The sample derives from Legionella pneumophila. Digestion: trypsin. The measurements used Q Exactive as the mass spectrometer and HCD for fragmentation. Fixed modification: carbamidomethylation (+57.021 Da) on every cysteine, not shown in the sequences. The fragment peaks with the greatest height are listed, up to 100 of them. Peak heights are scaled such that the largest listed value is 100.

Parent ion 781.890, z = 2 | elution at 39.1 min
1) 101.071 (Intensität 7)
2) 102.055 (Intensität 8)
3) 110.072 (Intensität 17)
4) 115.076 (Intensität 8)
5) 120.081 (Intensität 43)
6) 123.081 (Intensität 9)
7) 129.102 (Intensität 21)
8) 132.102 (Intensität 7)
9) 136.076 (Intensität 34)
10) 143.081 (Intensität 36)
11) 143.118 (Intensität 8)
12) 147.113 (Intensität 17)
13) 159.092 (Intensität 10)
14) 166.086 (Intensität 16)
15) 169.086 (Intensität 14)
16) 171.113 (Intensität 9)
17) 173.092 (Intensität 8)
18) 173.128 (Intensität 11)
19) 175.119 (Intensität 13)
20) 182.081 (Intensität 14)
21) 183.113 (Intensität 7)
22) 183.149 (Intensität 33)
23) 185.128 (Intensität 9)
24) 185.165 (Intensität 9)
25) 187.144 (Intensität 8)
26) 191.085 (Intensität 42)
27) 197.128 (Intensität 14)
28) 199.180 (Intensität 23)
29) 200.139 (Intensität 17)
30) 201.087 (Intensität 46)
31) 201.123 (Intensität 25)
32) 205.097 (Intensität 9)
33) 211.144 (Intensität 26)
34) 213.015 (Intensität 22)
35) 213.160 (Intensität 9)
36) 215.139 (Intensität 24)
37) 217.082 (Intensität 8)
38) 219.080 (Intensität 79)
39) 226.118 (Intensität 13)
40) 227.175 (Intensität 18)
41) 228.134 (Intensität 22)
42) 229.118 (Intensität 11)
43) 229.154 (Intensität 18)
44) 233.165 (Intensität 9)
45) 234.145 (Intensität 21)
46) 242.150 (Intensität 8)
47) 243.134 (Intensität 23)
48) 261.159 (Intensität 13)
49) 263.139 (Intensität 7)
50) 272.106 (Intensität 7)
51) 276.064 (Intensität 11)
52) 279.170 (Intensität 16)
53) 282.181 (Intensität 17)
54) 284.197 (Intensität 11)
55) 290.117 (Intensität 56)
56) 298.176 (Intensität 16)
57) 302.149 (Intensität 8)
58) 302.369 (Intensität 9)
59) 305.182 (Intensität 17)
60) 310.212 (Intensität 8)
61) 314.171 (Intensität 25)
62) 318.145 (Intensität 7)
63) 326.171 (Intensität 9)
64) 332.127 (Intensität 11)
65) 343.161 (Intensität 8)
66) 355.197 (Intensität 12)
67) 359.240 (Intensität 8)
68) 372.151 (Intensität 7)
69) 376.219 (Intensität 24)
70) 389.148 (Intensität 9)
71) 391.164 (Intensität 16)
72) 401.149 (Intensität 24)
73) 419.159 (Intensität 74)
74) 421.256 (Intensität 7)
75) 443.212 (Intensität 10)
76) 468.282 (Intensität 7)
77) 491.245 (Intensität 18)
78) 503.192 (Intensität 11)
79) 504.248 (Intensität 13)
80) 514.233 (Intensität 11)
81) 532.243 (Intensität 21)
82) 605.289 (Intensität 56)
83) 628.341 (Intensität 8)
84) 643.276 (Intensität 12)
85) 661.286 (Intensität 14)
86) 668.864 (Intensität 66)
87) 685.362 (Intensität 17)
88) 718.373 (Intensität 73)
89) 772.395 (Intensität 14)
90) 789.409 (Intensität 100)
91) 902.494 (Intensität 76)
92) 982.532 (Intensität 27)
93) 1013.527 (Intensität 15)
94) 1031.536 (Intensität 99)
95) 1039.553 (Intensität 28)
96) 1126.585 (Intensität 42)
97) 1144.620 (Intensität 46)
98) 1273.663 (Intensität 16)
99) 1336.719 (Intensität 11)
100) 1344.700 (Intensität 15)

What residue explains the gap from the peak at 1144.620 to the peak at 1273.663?
Delta = 129.043; match: glutamate (E) (residue mass 129.043).

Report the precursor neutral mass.
Using (m/z − 1.00728) × 2, the mass is 1561.765 Da.

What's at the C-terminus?
That is lysine (K).

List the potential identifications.
* SMAEIELAINDAASK	0.99

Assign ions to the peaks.
102.06 imm. E; 129.10 y1-H2O; 143.08 int(AA); 147.11 y1; 173.09 int(AE-CO); 185.13 int(LA); 191.09 a2; 200.14 int(IN-CO); 201.09 int(AE); 215.14 int(EI-CO); 219.08 b2; 228.13 int(IN); 234.15 y2; 243.13 int(EI); 272.11 b3-H2O; 290.12 b3; 305.18 y3; 314.17 int(AEI); 332.13 int(MAE); 343.16 int(IND); 372.15 int(NDAA); 376.22 y4; 391.16 a4; 401.15 b4-H2O; 419.16 b4; 443.21 int(AEIE); 491.25 y5; 504.25 a5; 514.23 b5-H2O; 532.24 b5; 605.29 y6; 643.28 b6-H2O; 661.29 b6; 718.37 y7; 789.41 y8; 902.49 y9; 1013.53 y10-H2O; 1031.54 y10; 1144.62 y11; 1273.66 y12; 1344.70 y13

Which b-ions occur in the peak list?
b2, b3, b4, b5 and b6.

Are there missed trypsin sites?
None.

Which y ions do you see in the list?
y1, y2, y3, y4, y5, y6, y7, y8, y9, y10, y11, y12 and y13.

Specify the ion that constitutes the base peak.
m/z 789.409 is identified as y8, representing the last 8 residues (AINDAASK), charge 1+.